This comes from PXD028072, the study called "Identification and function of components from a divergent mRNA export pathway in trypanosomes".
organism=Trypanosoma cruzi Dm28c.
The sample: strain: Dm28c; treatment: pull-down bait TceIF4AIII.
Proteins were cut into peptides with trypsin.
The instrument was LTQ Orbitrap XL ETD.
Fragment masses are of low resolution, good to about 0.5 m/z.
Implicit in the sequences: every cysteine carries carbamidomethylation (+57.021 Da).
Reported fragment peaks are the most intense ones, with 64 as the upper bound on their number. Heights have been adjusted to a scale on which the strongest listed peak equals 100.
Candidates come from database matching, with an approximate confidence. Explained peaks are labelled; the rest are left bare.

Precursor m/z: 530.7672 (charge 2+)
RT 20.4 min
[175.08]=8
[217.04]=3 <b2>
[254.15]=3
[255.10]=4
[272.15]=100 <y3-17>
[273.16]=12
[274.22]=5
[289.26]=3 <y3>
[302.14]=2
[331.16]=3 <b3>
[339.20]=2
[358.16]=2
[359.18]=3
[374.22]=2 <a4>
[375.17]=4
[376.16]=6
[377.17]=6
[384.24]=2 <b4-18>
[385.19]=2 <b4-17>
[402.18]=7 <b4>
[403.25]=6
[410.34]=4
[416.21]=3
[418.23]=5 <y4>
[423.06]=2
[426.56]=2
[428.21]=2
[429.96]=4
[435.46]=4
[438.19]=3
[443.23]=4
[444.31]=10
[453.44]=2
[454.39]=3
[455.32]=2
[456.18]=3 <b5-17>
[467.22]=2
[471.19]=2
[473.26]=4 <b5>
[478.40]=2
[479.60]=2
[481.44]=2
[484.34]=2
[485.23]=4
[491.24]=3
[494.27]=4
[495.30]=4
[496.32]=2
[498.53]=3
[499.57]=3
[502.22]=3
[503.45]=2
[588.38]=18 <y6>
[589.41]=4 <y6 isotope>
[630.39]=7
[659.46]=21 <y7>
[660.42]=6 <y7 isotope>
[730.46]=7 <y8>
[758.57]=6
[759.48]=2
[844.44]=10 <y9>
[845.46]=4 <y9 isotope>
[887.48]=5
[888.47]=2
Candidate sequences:
1) TDNAAAVEAAK 99%
Mods: none
Molecular formula: C43H73N13O18
Calculated mass: 1059.5197 Da
Intensity explained: 54%
Bond coverage: 6 of 10
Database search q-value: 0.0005
Protein match: Mitochondrial processing peptidase alpha subunit (TCDM_06891, V5BB16)
Protein positions: 461-471
Precursor neutral mass: 1059.520 Da